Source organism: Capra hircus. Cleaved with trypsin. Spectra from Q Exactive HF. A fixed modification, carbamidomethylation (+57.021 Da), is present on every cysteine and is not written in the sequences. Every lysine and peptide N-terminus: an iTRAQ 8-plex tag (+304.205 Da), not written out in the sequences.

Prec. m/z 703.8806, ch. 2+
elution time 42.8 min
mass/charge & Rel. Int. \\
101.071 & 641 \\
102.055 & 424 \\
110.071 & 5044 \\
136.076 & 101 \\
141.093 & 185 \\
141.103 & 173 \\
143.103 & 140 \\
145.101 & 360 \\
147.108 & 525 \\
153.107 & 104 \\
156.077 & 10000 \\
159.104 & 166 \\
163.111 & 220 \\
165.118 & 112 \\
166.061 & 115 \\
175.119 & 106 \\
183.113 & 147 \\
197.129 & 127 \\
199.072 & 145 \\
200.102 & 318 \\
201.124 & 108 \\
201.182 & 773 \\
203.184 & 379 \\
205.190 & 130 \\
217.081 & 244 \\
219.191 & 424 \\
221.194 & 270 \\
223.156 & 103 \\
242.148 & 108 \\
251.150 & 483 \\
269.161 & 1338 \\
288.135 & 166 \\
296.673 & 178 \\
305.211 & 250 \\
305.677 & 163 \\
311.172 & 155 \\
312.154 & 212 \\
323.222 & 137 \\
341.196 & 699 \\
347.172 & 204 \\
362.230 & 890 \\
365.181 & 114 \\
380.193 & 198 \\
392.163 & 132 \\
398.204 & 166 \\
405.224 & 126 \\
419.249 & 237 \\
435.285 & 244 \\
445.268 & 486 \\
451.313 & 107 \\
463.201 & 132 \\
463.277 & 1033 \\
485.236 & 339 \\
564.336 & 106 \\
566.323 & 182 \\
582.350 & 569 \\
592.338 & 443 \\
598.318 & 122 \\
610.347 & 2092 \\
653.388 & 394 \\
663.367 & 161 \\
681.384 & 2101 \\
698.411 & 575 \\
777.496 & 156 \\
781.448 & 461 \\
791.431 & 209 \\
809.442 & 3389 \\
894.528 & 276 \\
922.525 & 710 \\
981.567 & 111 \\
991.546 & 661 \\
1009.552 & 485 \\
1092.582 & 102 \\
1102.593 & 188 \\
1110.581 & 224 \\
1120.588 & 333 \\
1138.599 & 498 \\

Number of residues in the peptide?
10 residues in total.

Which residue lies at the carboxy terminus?
Histidine, symbol H.

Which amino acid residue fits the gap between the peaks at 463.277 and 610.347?
Peak-to-peak difference 147.070; matches phenylalanine (F), residue mass 147.068.

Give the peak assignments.
156.077 y_1 | 269.161 y_2 | 398.204 y_3 | 485.236 y_4 | 598.318 y_5 | 362.230 b_1 | 463.277 b_2 | 610.347 b_3 | 681.384 b_4 | 809.442 b_5 | 922.525 b_6 | 1009.552 b_7 | 1138.599 b_8 | 251.150 y_2-18 | 380.193 y_3-18 | 445.268 b_2-18 | 592.338 b_3-18 | 663.367 b_4-18 | 791.431 b_5-18 | 991.546 b_7-18 | 1120.588 b_8-18 | 435.285 a_2 | 582.350 a_3 | 653.388 a_4 | 781.448 a_5 | 894.528 a_6 | 981.567 a_7 | 183.113 internal LS-18 | 199.072 internal SE-18 | 200.102 internal AQ | 201.124 internal LS | 217.081 internal SE | 242.148 internal QL | 347.172 internal FAQ | 101.071 immonium Q | 102.055 immonium E | 110.071 immonium H | 305.211 tag ion

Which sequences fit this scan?
GTFAQLSELH [high]

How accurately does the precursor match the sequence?
The computed m/z is 703.8827; the error is therefore -3.0 ppm.